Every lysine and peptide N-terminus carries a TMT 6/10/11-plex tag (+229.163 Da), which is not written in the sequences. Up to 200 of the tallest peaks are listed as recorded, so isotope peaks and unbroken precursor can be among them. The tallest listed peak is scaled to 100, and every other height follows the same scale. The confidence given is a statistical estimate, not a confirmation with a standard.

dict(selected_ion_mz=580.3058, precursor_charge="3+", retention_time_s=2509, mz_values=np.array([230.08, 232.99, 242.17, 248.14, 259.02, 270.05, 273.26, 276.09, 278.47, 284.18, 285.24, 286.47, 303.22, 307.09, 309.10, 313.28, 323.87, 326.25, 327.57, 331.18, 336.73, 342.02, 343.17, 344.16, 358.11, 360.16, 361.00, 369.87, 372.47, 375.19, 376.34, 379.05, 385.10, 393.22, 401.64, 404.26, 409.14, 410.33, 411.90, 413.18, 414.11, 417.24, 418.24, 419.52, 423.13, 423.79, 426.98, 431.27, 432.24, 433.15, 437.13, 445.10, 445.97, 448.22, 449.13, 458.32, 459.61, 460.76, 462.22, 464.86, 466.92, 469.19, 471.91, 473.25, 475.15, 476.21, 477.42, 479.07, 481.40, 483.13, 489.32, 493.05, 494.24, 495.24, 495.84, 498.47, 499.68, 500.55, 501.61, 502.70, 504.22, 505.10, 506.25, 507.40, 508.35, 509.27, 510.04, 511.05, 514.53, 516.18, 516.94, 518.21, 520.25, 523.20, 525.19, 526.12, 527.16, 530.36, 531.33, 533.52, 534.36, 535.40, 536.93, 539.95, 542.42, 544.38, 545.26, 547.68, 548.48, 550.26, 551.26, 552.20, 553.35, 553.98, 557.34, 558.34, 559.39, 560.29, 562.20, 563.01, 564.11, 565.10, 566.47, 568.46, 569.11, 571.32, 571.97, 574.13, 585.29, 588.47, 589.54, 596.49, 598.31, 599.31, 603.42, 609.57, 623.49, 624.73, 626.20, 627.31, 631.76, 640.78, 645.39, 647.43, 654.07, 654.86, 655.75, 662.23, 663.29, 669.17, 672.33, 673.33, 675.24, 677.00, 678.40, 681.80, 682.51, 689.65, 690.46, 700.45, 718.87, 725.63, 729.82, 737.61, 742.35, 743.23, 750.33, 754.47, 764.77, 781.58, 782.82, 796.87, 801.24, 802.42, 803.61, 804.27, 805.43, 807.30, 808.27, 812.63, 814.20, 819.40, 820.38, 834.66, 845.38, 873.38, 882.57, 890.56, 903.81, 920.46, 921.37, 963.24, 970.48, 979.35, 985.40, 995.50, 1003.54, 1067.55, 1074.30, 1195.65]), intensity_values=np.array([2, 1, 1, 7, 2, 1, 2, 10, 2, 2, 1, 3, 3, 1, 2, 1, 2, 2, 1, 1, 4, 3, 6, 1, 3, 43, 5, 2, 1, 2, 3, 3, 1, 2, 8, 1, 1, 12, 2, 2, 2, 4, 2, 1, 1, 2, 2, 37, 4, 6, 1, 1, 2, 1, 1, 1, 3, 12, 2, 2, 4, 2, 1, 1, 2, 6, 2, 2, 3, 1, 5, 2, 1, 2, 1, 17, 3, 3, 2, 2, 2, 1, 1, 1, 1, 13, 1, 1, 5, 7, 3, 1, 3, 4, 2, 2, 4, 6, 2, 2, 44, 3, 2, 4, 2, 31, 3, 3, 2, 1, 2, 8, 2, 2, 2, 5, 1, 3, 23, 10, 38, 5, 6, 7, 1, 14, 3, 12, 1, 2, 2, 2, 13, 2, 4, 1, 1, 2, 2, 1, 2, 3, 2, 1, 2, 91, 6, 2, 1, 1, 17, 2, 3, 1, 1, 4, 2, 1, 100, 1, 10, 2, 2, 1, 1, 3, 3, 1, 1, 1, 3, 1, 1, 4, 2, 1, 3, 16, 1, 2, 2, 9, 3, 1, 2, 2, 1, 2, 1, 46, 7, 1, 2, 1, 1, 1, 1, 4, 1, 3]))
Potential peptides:
- EEDFGLFQLAGQR (99%)
Modified residues: only the fixed ones | Calculated mass: 1737.8889 Da | Precursor mass error: +3.8 ppm | Protein: Glomulin (GLMN, Q92990) | Residues: 23-35 | Observed mass: 1737.896 Da | Order not shown by the fragments: E1-F4, Q12-R13
Fragment annotation: {"303.22": "y(2)", "343.17": "y(3)-NH3", "360.16": "y(3)", "361.00": "y(3) M+1", "410.33": "y(7)^2", "431.27": "y(4)", "432.24": "y(4) M+1", "460.76": "b(6)^2", "534.36": "b(7)^2", "544.38": "y(5)", "545.26": "y(5) M+1", "598.31": "b(8)^2", "654.86": "b(9)^2", "672.33": "y(6)", "673.33": "y(6) M+1", "690.46": "b(10)^2", "718.87": "b(11)^2", "750.33": "b(4)", "807.30": "b(5)", "808.27": "b(5) M+1", "819.40": "y(7)", "820.38": "y(7) M+1", "920.46": "b(6)", "921.37": "b(6) M+1", "1067.55": "b(7)"}

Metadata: organism=Homo sapiens. Enzymatic digestion was performed using trypsin. Spectra from Orbitrap Fusion Lumos, fragmentation method CID. The fragment scans are low resolution (about ±0.5 m/z).